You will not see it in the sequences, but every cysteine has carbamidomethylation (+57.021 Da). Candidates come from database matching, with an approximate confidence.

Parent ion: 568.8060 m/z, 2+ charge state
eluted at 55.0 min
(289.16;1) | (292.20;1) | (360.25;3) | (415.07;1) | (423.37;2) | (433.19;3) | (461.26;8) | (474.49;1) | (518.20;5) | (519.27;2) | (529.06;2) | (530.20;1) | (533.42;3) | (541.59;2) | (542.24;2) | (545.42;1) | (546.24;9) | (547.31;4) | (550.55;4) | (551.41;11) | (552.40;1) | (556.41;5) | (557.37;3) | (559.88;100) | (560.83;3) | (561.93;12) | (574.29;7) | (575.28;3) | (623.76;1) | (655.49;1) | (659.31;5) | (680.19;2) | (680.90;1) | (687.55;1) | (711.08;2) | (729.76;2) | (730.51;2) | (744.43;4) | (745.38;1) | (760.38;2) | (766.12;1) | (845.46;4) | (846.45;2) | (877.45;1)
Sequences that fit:
1. QYTGILTANR, confident
Chemical formula: C49H81N15O16
Monoisotopic mass: 1135.5986 Da
Intensity explained: 68%
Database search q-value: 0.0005
Observed mass: 1135.597 Da
Order not fixed by the main ion series: Q1-Y2, G4-I5, A8-R10
Marked peaks: 360.25 is y3, 433.19 is b4-17, 461.26 is y4, 546.24 is b5-17, 547.31 is b5-17+i, 556.41 is y5-18, 559.88 is precursor-18^2, 574.29 is y5, 575.28 is y5+i, 659.31 is b6-17, 744.43 is y7, 745.38 is y7+i, 845.46 is y8, 846.45 is y8+i

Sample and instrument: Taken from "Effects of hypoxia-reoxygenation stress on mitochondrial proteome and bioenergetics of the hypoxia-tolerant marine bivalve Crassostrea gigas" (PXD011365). The material is from Magallana gigas. Sample details: material: gill mitochondria; extract: phosphoprotein-enriched mitochondrial proteins. Peptides were generated by digestion with trypsin. Method used for fragmentation: CID. Expect fragment mass errors of up to 0.5 m/z.